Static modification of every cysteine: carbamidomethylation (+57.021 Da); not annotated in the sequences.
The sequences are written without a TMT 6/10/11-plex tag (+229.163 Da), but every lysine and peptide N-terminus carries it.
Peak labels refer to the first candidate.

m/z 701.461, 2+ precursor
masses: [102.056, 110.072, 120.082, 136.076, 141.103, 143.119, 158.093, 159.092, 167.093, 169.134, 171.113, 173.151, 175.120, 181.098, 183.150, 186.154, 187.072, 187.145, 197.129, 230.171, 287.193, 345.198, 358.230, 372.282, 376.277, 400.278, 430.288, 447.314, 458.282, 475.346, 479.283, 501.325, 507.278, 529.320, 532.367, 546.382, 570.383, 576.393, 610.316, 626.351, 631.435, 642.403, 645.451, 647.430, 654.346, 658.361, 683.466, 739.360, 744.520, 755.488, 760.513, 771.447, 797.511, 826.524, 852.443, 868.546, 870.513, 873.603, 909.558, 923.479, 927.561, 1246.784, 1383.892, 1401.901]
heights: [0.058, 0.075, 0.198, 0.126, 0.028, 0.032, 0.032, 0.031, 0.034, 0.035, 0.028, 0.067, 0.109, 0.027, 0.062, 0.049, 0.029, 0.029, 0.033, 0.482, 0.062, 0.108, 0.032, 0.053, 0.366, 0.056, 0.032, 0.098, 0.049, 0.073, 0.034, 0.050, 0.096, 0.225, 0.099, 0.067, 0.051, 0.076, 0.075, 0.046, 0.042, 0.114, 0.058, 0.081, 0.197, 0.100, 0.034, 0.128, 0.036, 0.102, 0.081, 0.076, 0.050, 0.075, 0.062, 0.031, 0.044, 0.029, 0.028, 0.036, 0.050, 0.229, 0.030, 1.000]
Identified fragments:
376.28	y1 +K
475.35	y2 +V
576.39	y3 +T
647.43	y4 +A
760.51	y5 +L
873.60	y6 +I
287.19	b1 +G
400.28	b2 +L
529.32	b3 +E
642.40	b4 +I
755.49	b5 +L
826.52	b6 +A
909.56	b7-H2O
372.28	a2
501.33	a3
102.06	imm. E
230.17	intact tag
Proposed peptides: {"GLEILATVK": 0.99}
Modified residues: only the fixed ones
Elemental formula: C59[13C]8H118N12[15N]2O17
Monoisotopic mass: 1400.9008 Da
Bond coverage: 8 of 8
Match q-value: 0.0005
Protein: 2-dehydro-3-deoxyphosphooctonate aldolase (kdsA, Q0KCE4)
Location: 72-80
Organism: Cupriavidus necator

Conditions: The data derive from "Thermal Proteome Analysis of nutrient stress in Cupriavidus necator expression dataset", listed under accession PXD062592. The biological material was derived from Cupriavidus necator H16. Sample details: strain: H16; material: cells. The sample was digested using trypsin. The experiment used Q Exactive as its mass spectrometer. Note that fragments of known charge are reported as if singly charged.